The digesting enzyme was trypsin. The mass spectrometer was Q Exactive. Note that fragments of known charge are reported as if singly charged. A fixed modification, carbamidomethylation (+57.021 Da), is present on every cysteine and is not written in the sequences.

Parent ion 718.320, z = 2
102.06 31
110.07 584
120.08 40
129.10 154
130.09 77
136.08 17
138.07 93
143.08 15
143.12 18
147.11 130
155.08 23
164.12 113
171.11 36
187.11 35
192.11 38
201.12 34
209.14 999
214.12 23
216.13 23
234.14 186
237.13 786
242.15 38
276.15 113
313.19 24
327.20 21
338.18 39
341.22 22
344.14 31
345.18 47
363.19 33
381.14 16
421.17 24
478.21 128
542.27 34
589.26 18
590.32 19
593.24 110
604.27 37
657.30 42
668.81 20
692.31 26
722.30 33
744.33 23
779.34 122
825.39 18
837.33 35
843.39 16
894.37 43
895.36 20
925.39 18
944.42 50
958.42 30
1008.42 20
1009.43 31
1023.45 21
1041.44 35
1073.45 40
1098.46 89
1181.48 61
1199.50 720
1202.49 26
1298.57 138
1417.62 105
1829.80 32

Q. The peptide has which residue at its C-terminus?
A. K = lysine.

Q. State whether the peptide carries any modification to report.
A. None to report.

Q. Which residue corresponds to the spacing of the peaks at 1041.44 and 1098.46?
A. Gap 57.02: glycine (G), residue mass 57.02.

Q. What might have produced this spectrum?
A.
1. HVTGFDSVDDESK (99%)

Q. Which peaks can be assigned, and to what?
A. [(102.06, "imm. E"), (110.07, "imm. H"), (120.08, "imm. F"), (129.10, "y1-H2O"), (130.09, "y1-NH3"), (147.11, "y1"), (187.11, "int SV"), (201.12, "int VT"), (209.14, "a2"), (216.13, "y2-H2O"), (234.14, "y2"), (237.13, "b2"), (338.18, "b3"), (345.18, "y3-H2O"), (363.19, "y3"), (421.17, "int TGFD"), (478.21, "y4"), (542.27, "b5"), (593.24, "y5"), (657.30, "b6"), (692.31, "y6"), (744.33, "b7"), (779.34, "y7"), (825.39, "b8-H2O"), (843.39, "b8"), (894.37, "y8"), (958.42, "b9"), (1041.44, "y9"), (1073.45, "b10"), (1098.46, "y10"), (1199.50, "y11"), (1202.49, "b11"), (1298.57, "y12")]

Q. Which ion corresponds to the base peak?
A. m/z 209.14 = a2; the first 2 residues (HV), charge 1+, minus CO.

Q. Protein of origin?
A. AMP deaminase 3b isoform X1 (ampd3b, A0AC58HSV6), residues 531 to 543 (not unique: other genes encoding it, 1).

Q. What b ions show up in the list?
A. b2, b3, b5, b6, b7, b8, b9, b10 and b11.